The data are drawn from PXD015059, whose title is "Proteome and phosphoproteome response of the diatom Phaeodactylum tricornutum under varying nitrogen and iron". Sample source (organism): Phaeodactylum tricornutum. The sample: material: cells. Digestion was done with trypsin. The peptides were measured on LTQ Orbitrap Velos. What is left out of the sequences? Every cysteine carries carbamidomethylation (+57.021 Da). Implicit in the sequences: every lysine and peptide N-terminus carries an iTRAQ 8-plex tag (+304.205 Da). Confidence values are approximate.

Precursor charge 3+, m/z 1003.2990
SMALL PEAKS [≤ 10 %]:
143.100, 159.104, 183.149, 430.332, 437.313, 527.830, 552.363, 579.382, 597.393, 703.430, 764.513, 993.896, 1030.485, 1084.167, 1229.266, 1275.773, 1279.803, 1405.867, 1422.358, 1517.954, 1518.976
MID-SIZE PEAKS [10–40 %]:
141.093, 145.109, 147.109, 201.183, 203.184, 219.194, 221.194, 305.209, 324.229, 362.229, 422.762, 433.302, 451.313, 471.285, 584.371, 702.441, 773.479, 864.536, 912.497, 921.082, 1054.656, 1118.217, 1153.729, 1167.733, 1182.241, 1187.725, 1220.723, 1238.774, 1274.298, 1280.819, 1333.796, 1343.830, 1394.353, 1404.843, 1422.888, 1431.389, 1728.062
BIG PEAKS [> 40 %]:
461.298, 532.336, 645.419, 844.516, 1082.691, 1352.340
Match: GVALGAAPLLLPLLALGAGRDVLTK - 99%
Modifications: only the fixed ones
Chemical formula: C125[13C]14H243N35[15N]2O35
Mass error: -1.0 ppm
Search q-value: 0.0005
From protein: Uncharacterized protein (PTTT1_LOCUS9473, A0A8J9SXT2)
Residues: 189-213
Taxon: Phaeodactylum tricornutum
Residues the ladder does not order: P8-L9, P12-L13, G17-D21, V22-L23
Fragment ions: 451.313: y1 | 552.363: y2 | 764.513: y4 | 1220.723: y9 | 1333.796: y10 | 1404.843: y11 | 1517.954: y12 | 1728.062: y14 | 864.536: y14^2 | 921.082: y15^2 | 1082.691: y18^2 | 1118.217: y19^2 | 1153.729: y20^2 | 1182.241: y21^2 | 1238.774: y22^2 | 1274.298: y23^2 | 362.229: b1 | 461.298: b2 | 532.336: b3 | 645.419: b4 | 702.441: b5 | 773.479: b6 | 844.516: b7 | 1054.656: b9 | 1167.733: b10 | 1280.819: b11 | 324.229: y3-H2O^2 | 433.302: a2 | 437.313: internal-PLLL | 305.209: intact tag